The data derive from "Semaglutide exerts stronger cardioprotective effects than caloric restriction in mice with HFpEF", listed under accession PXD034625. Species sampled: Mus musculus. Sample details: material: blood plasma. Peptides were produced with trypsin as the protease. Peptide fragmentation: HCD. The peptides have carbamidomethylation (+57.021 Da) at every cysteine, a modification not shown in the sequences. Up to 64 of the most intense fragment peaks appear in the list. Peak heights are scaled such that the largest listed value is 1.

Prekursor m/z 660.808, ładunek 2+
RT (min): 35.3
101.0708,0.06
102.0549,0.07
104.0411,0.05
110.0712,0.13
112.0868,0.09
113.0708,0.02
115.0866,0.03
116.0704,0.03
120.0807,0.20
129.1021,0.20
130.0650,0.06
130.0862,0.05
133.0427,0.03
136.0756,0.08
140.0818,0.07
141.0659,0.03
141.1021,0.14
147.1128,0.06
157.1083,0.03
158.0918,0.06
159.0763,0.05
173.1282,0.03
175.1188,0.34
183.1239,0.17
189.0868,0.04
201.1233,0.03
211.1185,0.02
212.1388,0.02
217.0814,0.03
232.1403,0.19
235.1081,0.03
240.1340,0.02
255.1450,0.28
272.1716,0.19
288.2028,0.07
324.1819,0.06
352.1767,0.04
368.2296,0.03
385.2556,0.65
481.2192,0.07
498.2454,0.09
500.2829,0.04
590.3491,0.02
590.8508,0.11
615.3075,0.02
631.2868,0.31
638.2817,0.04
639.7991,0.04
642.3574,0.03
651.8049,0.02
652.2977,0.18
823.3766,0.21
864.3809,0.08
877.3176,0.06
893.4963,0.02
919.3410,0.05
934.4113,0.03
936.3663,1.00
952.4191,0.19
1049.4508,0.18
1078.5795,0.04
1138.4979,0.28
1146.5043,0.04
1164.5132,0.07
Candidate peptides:
  (+26)-RWEYCDIPR, moderate
Measured neutral mass: 1319.601 Da
Fragment ions:
* 936.3663 = b6
* 385.2556 = y3
* 175.1188 = y1
* 1138.4979 = y8
* 255.1450 = y2-NH3
* 823.3766 = y6
* 952.4191 = y7
* 272.1716 = y2
* 652.2977 = prec-NH3²⁺
* 1049.4508 = b7
* 183.1239 = b1
* 498.2454 = b3
* 112.0868 = R-NH3 immonium
* 136.0756 = Y immonium
* 481.2192 = b3-NH3
* 102.0549 = E immonium
* 158.0918 = y1-NH3
* 919.3410 = b6-NH3
* 1146.5043 = b8
* 352.1767 = b2-NH3
* 500.2829 = y4
* 934.4113 = y7-H2O
* 368.2296 = y3-NH3
* 157.1083 = y1-H2O
* 133.0427 = C(cam) immonium
* 651.8049 = prec-H2O²⁺